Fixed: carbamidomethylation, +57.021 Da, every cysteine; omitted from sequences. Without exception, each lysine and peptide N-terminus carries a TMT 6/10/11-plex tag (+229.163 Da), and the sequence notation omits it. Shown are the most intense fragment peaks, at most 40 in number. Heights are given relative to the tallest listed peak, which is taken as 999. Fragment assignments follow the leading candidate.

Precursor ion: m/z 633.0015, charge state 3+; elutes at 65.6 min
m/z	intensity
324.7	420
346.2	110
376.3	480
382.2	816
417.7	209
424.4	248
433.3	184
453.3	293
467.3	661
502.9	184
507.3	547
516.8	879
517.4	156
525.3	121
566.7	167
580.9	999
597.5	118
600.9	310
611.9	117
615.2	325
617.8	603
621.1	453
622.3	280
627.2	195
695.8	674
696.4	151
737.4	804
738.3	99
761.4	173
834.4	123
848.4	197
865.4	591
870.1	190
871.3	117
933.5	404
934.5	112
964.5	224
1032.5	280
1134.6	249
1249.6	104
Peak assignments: 376.3 (y1+), 507.3 (y2+), 622.3 (y3+), 737.4 (y4+), 865.4 (y5+), 433.3 (y5++), 964.5 (y6+), 1134.6 (y8+), 1249.6 (y9+), 324.7 (b3++), 382.2 (b4++), 834.4 (b5+), 417.7 (b5++), 933.5 (b6+), 467.3 (b6++), 1032.5 (b7+), 516.8 (b7++), 580.9 (b8++), 695.8 (b10++), 761.4 (b11++), 848.4 (y5-NH3+), 627.2 (prec-H2O+++), 738.3 (y4+ isotope), 934.5 (b6+ isotope)
Putative peptide: RFDDAVVQS[Formyl]DMK (90%)
Modifications: formylation on S9
Molecular formula: C76[13C]8H135N19[15N]2O26S
Mass error: +0.5 ppm
Explained intensity: 73%
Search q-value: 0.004
Protein's organism: Homo sapiens
Measured neutral mass: 1895.983 Da
Residues whose order the peaks leave open: R1-D3

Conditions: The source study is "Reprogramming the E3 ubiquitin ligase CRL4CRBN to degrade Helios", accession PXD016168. Taxonomy: Homo sapiens. Experimental condition: run type: fraction series; strain: Jurkat; material: cells; health: T-cell acute lymphoblastic leukemia cell line; time: 4 hours; tmt channels: vehicle (DMSO) x3, ALV1 1 µM, ALV2 1 µM; fraction: 2. Proteins were proteolysed with trypsin. Note that the data were acquired on Orbitrap Fusion Lumos with CID fragmentation. Fragment m/z values are accurate only to about 0.5.